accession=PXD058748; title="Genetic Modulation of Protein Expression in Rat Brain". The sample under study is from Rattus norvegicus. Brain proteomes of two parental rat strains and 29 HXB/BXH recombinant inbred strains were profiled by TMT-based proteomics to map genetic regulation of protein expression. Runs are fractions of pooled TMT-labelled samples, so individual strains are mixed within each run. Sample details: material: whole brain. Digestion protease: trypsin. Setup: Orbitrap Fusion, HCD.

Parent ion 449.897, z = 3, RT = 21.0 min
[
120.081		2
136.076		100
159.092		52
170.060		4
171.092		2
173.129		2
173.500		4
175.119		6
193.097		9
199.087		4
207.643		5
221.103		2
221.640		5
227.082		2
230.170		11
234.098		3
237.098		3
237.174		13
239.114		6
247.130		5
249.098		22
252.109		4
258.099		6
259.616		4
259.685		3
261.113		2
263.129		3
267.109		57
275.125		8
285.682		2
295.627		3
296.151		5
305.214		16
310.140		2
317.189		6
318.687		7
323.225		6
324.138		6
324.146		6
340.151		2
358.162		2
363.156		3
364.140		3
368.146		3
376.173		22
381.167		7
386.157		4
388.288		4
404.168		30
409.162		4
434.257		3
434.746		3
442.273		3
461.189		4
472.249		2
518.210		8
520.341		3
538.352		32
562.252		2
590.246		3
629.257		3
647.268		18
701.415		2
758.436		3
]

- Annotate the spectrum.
  538.352 [y2], 701.415 [y3], 758.436 [y4], 267.109 [b2], 404.168 [b3], 590.246 [b4], 295.627 [b4^2+], 647.268 [b5], 324.138 [b5^2+], 520.341 [y2-H2O], 249.098 [b2-H2O], 386.157 [b3-H2O], 629.257 [b5-H2O], 239.114 [a2], 376.173 [a3], 562.252 [a4], 247.130 [int. HH-CO], 275.125 [int. HH], 296.151 [int. HW-CO], 324.146 [int. HW], 381.167 [int. HWG], 136.076 [imm(Y)], 159.092 [imm(W)], 305.214 [tag ion]

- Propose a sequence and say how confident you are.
  [+42.0106]-SHHWGYSK[+304.2071], 0.98

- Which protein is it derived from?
  Carbonic anhydrase 2 (Ca2, P27139), residues 2 to 9.

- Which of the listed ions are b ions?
  b2, b3, b4 and b5.

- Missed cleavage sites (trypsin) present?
  Count: 0.

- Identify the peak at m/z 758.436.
  The ion observed at m/z 758.436 is y4. It represents the last 4 residues (GYSK), charge 1+.